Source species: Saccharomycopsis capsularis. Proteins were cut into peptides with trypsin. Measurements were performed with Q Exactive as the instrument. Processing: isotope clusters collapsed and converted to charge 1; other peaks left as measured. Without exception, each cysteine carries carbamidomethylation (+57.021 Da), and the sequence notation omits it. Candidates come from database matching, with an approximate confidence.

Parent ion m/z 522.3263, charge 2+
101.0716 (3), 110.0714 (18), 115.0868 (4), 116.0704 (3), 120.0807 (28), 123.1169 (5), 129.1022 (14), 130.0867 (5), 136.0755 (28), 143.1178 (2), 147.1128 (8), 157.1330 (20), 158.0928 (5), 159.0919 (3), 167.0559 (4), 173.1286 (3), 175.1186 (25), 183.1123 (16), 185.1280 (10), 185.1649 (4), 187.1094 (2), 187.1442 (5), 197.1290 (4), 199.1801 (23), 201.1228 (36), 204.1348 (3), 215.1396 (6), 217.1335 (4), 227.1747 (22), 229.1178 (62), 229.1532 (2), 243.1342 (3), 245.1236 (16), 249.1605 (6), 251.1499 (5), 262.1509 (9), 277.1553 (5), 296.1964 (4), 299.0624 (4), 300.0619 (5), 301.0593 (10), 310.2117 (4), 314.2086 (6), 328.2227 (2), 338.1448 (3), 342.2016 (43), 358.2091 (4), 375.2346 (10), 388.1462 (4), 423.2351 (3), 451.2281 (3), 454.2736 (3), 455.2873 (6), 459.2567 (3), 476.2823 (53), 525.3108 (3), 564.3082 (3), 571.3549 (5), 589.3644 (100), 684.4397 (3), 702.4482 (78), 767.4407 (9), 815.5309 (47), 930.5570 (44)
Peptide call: IDILLTISR
Conf.: 99%
Modified residues: none
Molecular formula: C47H86N12O14
Precursor mass error: -0.6 ppm
Intensity explained: 70%
Backbone bonds with an ion: 8 of 8
Measured neutral mass: 1042.638 Da
Stretches of unproven order: none
Ions assigned: y1-17 at 158.0928; y1 at 175.1186; internal-LT-28 at 187.1442; internal-LT-18 at 197.1290; internal-IL-28 at 199.1801; a2 at 201.1228; internal-LT at 215.1396; internal-IL at 227.1747; b2 at 229.1178; y2-17 at 245.1236; y2 at 262.1509; internal-LLT-18 at 310.2117; a3 at 314.2086; internal-LLT at 328.2227; b3 at 342.2016; y3-17 at 358.2091; y3 at 375.2346; b4 at 455.2873; y4-17 at 459.2567; y4 at 476.2823; y5-18 at 571.3549; y5 at 589.3644; y6-18 at 684.4397; y6 at 702.4482; y7 at 815.5309; y8 at 930.5570